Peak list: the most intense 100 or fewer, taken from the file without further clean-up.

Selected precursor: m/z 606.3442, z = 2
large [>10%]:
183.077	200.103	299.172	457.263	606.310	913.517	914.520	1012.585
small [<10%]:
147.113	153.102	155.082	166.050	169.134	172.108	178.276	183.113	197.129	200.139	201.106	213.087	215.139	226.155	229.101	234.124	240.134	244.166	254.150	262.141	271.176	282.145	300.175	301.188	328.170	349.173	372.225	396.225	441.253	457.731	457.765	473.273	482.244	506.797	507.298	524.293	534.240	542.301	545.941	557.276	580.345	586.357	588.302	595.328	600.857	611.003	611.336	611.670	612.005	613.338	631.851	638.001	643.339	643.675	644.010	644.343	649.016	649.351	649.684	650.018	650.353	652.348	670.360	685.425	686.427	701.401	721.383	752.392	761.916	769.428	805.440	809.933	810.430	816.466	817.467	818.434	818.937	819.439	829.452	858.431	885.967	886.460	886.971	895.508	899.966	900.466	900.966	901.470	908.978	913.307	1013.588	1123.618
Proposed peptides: {"AQVPMVLTAGPK": "99%"}
Chemical formula: C54H94N14O15S
Monoisotopic mass: 1210.6744 Da
Mass error: -0.4 ppm
Bonds covered: 10 of 11
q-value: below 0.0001
Observed mass: 1210.674 Da
Order not fixed by the main ion series: A1-Q2
Peak labels:
| m/z | ion |
|---|---|
| 147.11 | y1 |
| 155.08 | int(GP) |
| 169.13 | int(VP-CO) |
| 172.11 | a2 |
| 183.08 | b2-NH3 |
| 197.13 | int(VP) |
| 200.10 | b2 |
| 201.11 | int(PM-CO) |
| 215.14 | int(LT) |
| 226.16 | y2-H2O |
| 229.10 | int(PM) |
| 244.17 | y2 |
| 271.18 | a3 |
| 282.15 | b3-NH3 |
| 299.17 | b3 |
| 300.18 | b3 isotope |
| 301.19 | y3 |
| 328.17 | int(VPM) |
| 372.23 | y4 |
| 396.23 | b4 |
| 441.25 | int(PMVL) |
| 457.26 | y9²⁺ |
| 457.77 | y9²⁺ isotope |
| 473.27 | y5 |
| 506.80 | y10²⁺ |
| 507.30 | y10²⁺ isotope |
| 542.30 | int(PMVLT) |
| 586.36 | y6 |
| 613.34 | int(PMVLTA) |
| 685.43 | y7 |
| 686.43 | y7 isotope |
| 816.47 | y8 |
| 817.47 | y8 isotope |
| 895.51 | y9-H2O |
| 913.52 | y9 |
| 914.52 | y9 isotope |
| 1012.59 | y10 |
| 1013.59 | y10 isotope |
| 1123.62 | y11-NH3 |

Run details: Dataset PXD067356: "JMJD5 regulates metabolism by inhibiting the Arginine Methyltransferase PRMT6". Species in the dataset: Homo sapiens and Mus musculus. Sample conditions: genotype: JMJD5 wild type. Proteins were subjected to digestion with trypsin. For these measurements the instrument was Orbitrap Fusion Lumos and fragmentation was done by HCD.